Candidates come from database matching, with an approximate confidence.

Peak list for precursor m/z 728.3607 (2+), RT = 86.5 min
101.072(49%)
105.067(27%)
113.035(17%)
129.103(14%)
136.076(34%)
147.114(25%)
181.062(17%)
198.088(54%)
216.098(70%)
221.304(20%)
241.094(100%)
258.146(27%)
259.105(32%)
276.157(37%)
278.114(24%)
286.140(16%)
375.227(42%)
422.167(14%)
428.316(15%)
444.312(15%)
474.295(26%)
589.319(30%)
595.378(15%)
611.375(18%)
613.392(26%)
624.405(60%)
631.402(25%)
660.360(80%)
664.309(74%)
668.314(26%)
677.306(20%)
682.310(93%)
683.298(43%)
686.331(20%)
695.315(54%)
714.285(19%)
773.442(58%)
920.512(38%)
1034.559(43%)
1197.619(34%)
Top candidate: [Carbamyl]-SQYNFIADVVEK
Confidence in the match: secure
PTMs: carbamylation on the N-terminus
Intensity explained: 50%
Protein match: Serine protease HTRA2, mitochondrial (HTRA2, O43464)
Protein positions: 145-156
Protein's organism: Homo sapiens
Neutral mass: 1454.707 Da
Order taken from the database: S1-Q2
Explained peaks: 241.094 = b2-H2O, 660.360 = y6, 773.442 = y7, 101.072 = Q immonium, 1034.559 = y9, 375.227 = y3, 920.512 = y8, 276.157 = y2, 136.076 = Y immonium, 1197.619 = y10, 259.105 = b2, 589.319 = y5, 258.146 = y2-H2O, 474.295 = y4, 147.114 = y1, 278.114 = YN internal, 286.140 = ADV internal, 422.167 = b3, 129.103 = y1-H2O

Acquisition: Sample origin: Homo sapiens. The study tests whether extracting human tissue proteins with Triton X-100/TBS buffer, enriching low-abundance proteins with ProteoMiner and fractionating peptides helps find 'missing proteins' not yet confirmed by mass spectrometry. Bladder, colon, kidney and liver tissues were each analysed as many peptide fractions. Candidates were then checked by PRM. Digestion protease: trypsin. Fragmentation by HCD.